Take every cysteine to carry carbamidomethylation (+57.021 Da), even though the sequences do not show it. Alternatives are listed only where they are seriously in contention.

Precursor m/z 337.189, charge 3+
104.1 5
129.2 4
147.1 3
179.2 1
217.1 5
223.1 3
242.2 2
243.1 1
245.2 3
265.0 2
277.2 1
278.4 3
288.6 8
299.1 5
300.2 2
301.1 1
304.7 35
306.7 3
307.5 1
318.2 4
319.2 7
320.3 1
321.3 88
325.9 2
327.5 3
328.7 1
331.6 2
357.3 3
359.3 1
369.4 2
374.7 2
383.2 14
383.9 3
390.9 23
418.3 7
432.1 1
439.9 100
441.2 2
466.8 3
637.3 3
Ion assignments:
y1+: 147.1
y3+: 357.3
y5+: 637.3
y5++: 319.2
y7++: 439.9
b2+: 245.2
y1-H2O+: 129.2
y7-H3PO4++: 390.9
b5-H3PO4++: 278.4
a2+: 217.1
y6++ or b7-H3PO4++: 383.2
precursor-H3PO4+++: 304.7
Top hit: MLKLS(ph)PIK (98%)
Molecular formula: C43H81N10O13PS

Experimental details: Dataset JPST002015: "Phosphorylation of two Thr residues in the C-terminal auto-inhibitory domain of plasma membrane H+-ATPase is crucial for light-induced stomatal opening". The sample under study is from Arabidopsis thaliana. Guard cell protoplasts stopped with TCA; urea lysis, reduction/alkylation, Lys-C/trypsin digestion, phosphopeptide enrichment by HAMMOC (lactic acid-modified titania); nanoLC-MS/MS on C18, LTQ-Orbitrap, DDA top-10. Conditions of this sample: material: guard cell protoplasts; extract: phosphopeptides (HAMMOC enrichment). Proteolysis: trypsin. The instrument used was LTQ Orbitrap. Fragment m/z values are accurate only to about 0.5.